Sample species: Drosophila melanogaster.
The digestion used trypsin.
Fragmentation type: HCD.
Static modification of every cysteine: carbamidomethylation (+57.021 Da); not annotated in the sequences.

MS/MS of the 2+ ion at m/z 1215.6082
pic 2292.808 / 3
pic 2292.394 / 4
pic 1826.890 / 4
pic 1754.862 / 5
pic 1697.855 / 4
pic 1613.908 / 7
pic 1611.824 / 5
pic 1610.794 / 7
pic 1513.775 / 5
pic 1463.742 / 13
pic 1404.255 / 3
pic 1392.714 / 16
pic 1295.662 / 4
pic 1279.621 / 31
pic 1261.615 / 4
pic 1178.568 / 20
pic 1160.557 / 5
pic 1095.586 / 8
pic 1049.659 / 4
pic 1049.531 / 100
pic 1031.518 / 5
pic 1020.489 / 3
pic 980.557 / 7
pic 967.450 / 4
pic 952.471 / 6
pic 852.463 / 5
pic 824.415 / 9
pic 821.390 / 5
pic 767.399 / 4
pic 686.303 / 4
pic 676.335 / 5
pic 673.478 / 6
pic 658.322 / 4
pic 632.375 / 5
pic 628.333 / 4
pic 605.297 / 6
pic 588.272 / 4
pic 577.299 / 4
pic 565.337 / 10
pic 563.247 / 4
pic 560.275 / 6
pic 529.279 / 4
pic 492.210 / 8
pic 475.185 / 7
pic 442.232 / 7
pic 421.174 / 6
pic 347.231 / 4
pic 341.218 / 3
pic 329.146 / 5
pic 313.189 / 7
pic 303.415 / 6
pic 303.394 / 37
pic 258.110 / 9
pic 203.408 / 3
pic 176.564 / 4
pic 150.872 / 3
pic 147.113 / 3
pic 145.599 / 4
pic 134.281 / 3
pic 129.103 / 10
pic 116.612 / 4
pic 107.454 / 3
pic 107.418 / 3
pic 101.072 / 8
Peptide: LAQEYAGSFALTEPGAGSDAFSLK [90%]
Mods: none
Calculated mass: 2429.1751 Da
Error: +11.0 ppm
Share of listed intensity explained: 66%
Bonds covered: 17 of 23
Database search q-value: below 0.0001
Neutral mass: 2429.202 Da
Stretches of unproven order: L1-Q3, G15-A16, S18-D19, A20-F21, S22-L23
What each peak is:
m/z 101.072: immonium Q
m/z 129.103: y1-H2O
m/z 147.113: y1
m/z 258.110: int QE
m/z 313.189: b3
m/z 329.146: int AQE
m/z 347.231: y3
m/z 421.174: int QEY
m/z 442.232: b4
m/z 492.210: int AQEY
m/z 565.337: y5
m/z 577.299: a5
m/z 588.272: b5-NH3
m/z 605.297: b5
m/z 658.322: b6-H2O
m/z 676.335: b6
m/z 767.399: y7
m/z 824.415: y8
m/z 952.471: y10
m/z 967.450: b9
m/z 1020.489: b10-H2O
m/z 1031.518: y11-H2O
m/z 1049.531: y11
m/z 1160.557: y12-H2O
m/z 1178.568: y12
m/z 1261.615: y13-H2O
m/z 1279.621: y13
m/z 1392.714: y14
m/z 1463.742: y15
m/z 1610.794: y16
m/z 1697.855: y17
m/z 1754.862: y18